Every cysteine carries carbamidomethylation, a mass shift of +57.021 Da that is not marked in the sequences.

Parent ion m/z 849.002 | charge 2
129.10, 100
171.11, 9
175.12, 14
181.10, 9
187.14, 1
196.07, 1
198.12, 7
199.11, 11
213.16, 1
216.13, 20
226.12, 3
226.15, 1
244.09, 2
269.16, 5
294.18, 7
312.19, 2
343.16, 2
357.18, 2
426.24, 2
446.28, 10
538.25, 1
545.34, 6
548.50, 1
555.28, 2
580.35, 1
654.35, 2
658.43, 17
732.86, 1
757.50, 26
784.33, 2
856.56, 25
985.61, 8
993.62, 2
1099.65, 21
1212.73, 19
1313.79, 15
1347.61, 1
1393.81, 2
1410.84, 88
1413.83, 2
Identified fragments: 171.11 (int. PT-CO) | 175.12 (y1) | 181.10 (int. PT-H2O) | 198.12 (int. SK-H2O) | 199.11 (int. PT) | 213.16 (int. VI) | 216.13 (int. SK) | 226.15 (int. KP) | 244.09 (int. NE) | 269.16 (b3-H2O) | 294.18 (int. PTL-H2O) | 312.19 (int. PTL) | 343.16 (int. NEV) | 357.18 (int. LNE) | 426.24 (int. PTLN) | 446.28 (y4) | 545.34 (y5) | 555.28 (int. PTLNE) | 580.35 (b6-H2O) | 654.35 (int. PTLNEV) | 658.43 (y6) | 757.50 (y7) | 856.56 (y8) | 985.61 (y9) | 1099.65 (y10) | 1212.73 (y11) | 1313.79 (y12) | 1393.81 (y13-NH3) | 1410.84 (y13)
Best candidate: ASKPTLNEVVIVSAIR
Assignment confidence: secure, 99%
Modifications: none
Formula: C75H133N21O23
Monoisotopic mass: 1695.9883 Da
Intensity explained: 74%
Bond coverage: 11 of 15
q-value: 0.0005
Protein match: Acetyl-CoA acetyltransferase, mitochondrial (Acat1, Q8QZT1)
Taxon: Mus musculus
Precursor neutral mass: 1695.989 Da
Specificity: one end was not made by the enzyme

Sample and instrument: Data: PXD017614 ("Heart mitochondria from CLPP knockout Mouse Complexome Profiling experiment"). The origin of the sample is Mus musculus. Recorded for this sample: material: heart mitochondria; extract: digitonin, BN-PAGE gel slices. enzyme=trypsin. For these measurements the instrument was Q Exactive. Where isotope peaks gave a fragment's charge, it was converted to its singly charged m/z.